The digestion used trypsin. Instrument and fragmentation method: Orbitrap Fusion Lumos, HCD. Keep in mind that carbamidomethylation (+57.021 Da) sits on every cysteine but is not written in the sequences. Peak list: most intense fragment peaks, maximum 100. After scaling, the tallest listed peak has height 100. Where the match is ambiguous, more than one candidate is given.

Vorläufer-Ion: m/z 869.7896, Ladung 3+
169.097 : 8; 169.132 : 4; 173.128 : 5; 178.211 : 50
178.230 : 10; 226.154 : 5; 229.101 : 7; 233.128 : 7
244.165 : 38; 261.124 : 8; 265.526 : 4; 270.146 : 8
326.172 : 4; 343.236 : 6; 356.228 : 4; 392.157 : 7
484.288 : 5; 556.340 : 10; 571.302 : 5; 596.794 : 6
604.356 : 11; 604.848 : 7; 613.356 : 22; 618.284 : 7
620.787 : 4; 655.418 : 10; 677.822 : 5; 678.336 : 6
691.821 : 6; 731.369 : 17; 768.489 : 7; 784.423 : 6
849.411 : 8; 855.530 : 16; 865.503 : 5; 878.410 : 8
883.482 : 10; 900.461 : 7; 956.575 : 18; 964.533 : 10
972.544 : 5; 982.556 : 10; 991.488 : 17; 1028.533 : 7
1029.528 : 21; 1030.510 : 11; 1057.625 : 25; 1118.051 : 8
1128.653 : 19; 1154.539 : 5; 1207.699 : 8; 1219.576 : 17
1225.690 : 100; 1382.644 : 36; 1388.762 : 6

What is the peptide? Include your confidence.
  LPDYK[GG]PYPMYPATTSLVNVVPK (confidence 99%)

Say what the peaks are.
169.10 int PA; 226.15 y2-18; 229.10 int PM; 233.13 int PY-28; 244.17 y2; 261.12 int PY; 270.15 int PAT; 326.17 b3; 343.24 y3; 556.34 y5; 604.36 y12-18^2+; 604.85 y12-17^2+; 613.36 y12^2+; 618.28 int PDYK[GG]; 655.42 y6; 691.82 b10^2+; 731.37 b5; 768.49 y7; 855.53 y8; 956.58 y9; 991.49 b7; 1057.63 y10; 1128.65 y11; 1207.70 y12-18; 1219.58 b9; 1382.64 b10; 1388.76 y13

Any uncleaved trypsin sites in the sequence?
None present.

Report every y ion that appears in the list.
y2, y3, y5, y6, y7, y8, y9, y10, y11, y12 and y13.

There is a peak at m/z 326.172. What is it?
It is b3 at m/z 326.172: the first 3 residues (LPD), charge 1+.